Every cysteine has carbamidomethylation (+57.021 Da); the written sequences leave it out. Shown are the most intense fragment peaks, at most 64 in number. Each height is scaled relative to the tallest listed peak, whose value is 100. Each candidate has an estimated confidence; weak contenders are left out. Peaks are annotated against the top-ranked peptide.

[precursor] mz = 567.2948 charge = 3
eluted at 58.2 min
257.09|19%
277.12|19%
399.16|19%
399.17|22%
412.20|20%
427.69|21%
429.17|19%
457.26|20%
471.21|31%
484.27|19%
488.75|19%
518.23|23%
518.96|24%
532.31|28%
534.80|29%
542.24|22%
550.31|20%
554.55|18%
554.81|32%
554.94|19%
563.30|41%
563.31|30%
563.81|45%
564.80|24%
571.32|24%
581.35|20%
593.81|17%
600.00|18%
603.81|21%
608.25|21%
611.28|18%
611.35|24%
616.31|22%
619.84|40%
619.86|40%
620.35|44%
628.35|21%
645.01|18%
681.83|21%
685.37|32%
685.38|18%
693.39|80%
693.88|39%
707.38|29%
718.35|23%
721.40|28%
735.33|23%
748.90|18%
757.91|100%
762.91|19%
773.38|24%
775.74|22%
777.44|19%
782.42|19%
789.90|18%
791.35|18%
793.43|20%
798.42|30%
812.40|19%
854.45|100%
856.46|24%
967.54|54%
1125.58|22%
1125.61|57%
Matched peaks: 707.38 y5 | 854.45 y6 | 967.54 y7 | 484.27 y7++ | 534.80 y8++ | 1125.61 y9 | 563.30 y9++ | 619.84 y10++ | 693.39 y11++ | 757.91 y12++ | 793.43 y13++ | 748.90 y12-H2O++ | 563.81 y9++ 13C
Match: NAEFIGTLFEQFRK (prob. 0.99)
PTMs: none
Calculated mass: 1698.8730 Da
Share of listed intensity explained: 35%
Cleavages seen: 9 of 13
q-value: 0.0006
Neutral mass: 1698.863 Da

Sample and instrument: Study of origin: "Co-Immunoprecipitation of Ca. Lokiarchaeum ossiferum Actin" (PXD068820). The sample was prepared from Candidatus Lokiarchaeum ossiferum. Sample conditions: material: formaldehyde-crosslinked cell lysate; treatment: IgG beads (control); extract: immunoprecipitation, on-bead digest. Protease: trypsin. Run on timsTOF HT.